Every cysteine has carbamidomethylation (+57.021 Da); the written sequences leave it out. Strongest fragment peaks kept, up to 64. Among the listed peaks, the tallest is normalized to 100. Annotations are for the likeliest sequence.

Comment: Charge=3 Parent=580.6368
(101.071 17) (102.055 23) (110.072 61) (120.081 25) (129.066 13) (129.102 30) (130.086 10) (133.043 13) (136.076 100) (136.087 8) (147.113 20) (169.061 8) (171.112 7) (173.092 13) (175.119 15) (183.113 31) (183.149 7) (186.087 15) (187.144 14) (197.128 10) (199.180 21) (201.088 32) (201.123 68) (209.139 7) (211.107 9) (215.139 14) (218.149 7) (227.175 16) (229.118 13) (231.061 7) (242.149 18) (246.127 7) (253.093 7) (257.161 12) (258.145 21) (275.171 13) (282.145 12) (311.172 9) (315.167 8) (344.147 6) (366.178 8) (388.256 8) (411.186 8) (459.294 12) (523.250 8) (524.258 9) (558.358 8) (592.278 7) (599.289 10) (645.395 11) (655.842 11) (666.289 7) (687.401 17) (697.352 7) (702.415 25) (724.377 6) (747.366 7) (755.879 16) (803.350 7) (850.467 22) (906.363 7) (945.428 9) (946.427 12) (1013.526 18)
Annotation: 147.113 (y1 +K), 218.149 (y2 +A), 459.294 (y5 +GAL), 687.401 (y7 +S[Formyl]I), 850.467 (y8 +Y), 1013.526 (y9 +Y), 186.087 (b2 +GQ), 129.102 (y1-18), 130.086 (y1-17), 201.123 (y2-17), 169.061 (b2-17), 242.149 (internal IGA), 315.167 (internal QSV), 101.071 (immonium Q), 136.076 (immonium Y)
Sequence: GQSVQQVYYS[Formyl]IGALAK [40%]
Observed mass: 1738.889 Da

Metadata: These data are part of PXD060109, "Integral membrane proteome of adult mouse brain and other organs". The specimen is from Mus musculus. The digestion used trypsin.